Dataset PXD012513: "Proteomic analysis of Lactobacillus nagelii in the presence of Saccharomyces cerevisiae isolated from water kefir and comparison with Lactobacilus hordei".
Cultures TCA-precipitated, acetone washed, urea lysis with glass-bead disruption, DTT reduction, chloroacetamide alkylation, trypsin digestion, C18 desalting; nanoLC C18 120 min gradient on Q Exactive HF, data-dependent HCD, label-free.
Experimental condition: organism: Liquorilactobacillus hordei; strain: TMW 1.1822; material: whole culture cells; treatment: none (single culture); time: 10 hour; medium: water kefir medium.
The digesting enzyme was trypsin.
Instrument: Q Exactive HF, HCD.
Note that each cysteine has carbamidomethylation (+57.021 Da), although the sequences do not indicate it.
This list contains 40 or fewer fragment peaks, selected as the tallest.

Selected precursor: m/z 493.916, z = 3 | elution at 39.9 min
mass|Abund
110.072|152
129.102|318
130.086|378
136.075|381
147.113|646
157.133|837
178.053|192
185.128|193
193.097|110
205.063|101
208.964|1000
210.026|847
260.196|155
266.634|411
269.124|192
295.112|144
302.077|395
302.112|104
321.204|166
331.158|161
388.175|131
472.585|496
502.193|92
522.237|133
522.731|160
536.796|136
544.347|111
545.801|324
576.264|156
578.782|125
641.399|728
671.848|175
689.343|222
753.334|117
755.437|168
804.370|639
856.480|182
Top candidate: M[Oxidation]GANPHTNPGNLIK (confident)
Theoretical neutral mass: 1478.7300 Da; Explained intensity: 39%; Backbone bonds with an ion: 8 of 13; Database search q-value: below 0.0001; Organism: Liquorilactobacillus hordei; Observed mass: 1478.726 Da
Matched peaks: 147.11 (y1); 260.20 (y2); 544.35 (y5); 641.40 (y6); 321.20 (y6++); 755.44 (y7); 856.48 (y8); 545.80 (y10++); 205.06 (b2); 129.10 (y1-H2O); 130.09 (y1-NH3); 536.80 (y10-H2O++); 472.59 (parent-CH4SO+++); 269.12 (internal-NPG); 110.07 (immonium H)